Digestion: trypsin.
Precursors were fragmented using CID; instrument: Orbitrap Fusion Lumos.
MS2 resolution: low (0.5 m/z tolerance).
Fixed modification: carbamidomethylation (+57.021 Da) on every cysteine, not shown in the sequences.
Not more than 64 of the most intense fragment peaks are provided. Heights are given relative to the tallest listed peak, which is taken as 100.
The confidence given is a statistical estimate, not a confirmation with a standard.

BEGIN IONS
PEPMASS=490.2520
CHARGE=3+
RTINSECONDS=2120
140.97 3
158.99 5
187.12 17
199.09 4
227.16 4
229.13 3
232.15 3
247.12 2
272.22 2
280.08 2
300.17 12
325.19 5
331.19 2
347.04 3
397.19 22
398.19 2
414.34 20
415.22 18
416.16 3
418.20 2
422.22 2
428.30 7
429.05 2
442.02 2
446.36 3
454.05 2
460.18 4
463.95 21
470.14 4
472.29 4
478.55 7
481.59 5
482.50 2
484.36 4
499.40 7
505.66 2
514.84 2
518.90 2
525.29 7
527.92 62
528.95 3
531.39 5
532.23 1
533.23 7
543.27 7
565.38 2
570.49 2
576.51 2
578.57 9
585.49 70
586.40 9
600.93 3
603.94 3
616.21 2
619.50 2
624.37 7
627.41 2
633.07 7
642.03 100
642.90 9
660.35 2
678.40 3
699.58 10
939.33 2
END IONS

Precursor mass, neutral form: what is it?
That works out to 1467.734 Da: (m/z − 1.00728) × 3.

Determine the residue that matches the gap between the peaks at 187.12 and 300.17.
They sit 113.05 apart, and that matches leucine or isoleucine (L/I) (residue mass 113.08).

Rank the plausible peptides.
ADLDGAVSIHSVER [confident]

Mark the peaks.
627.41 -> y5; 414.34 -> y7²⁺; 463.95 -> y8²⁺; 499.40 -> y9²⁺; 527.92 -> y10²⁺; 585.49 -> y11²⁺; 642.03 -> y12²⁺; 699.58 -> y13²⁺; 187.12 -> b2; 300.17 -> b3; 543.27 -> b6; 397.19 -> b4-H2O; 272.22 -> a3; 398.19 -> b4-H2O isotope

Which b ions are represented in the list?
b2, b3 and b6.

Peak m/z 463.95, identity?
The peak at m/z 463.95 belongs to y8²⁺, i.e. the last 8 residues (VSIHSVER), charge 2+.